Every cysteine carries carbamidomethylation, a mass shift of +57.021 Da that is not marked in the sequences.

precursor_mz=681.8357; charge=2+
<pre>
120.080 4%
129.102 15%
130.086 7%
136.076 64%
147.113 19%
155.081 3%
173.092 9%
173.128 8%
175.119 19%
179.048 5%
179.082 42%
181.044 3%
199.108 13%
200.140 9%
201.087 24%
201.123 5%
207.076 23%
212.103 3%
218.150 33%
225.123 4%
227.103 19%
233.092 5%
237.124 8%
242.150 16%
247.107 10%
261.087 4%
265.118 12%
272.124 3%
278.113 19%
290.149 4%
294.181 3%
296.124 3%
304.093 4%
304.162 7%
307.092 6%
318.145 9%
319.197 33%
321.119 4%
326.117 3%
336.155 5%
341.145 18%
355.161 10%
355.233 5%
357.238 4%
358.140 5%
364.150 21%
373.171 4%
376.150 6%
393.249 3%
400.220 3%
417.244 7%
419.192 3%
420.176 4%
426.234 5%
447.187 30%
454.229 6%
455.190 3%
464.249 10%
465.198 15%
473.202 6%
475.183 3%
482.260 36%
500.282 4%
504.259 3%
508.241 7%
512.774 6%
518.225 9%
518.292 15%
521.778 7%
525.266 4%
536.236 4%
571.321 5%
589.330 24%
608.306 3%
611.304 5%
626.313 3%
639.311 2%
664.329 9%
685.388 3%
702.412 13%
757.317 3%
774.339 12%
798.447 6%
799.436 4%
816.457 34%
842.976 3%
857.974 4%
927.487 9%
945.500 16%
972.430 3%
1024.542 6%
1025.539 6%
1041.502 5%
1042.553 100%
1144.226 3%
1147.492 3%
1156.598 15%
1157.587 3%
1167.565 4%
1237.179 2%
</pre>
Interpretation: [+43.0058]-YNPENLATLER
Assignment confidence: very high
Close rivals: none found
Modifications: carbamylation on the N-terminus
Chemical formula: C58H91N17O21
Monoisotopic mass: 1361.6575 Da
Mass error: -0.5 ppm
Explained intensity: 52%
Bonds covered: 10 of 10
Species: Homo sapiens
Matched peaks:
  136.08 Imm-Y
  155.08 AT-18 internal
  173.09 AT internal
  175.12 y1
  179.08 a1
  199.11 PE-28 internal
  207.08 b1
  212.10 NP internal
  227.10 PE internal
  304.09 b2-17
  304.16 y2
  321.12 b2
  341.15 NPE internal
  400.22 y3-17
  417.24 y3
  454.23 PENL internal
  455.19 NPEN internal
  464.25 y8-18^2
  500.28 y4-18
  512.77 y9-18^2
  518.29 y4
  521.78 y9^2
  525.27 PENLA internal
  571.32 y5-18
  589.33 y5
  626.31 PENLAT internal
  685.39 y6-17
  702.41 y6
  757.32 b6-17
  774.34 b6
  798.45 y7-18
  799.44 y7-17
  816.46 y7
  927.49 y8-18
  945.50 y8
  1024.54 y9-18
  1025.54 y9-18 isotope
  1041.50 b9-18
  1042.55 y9
  1156.60 y10

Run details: The sample comes from Homo sapiens. Sample details: clinical group: histologically normal; time: adult; material: CD4+ T cells; extract: basic reversed-phase peptide fractionation; method: basic reversed-phase fractionation, LTQ Orbitrap Elite; fraction: 16. Digestion: trypsin. Peptides were fragmented with HCD.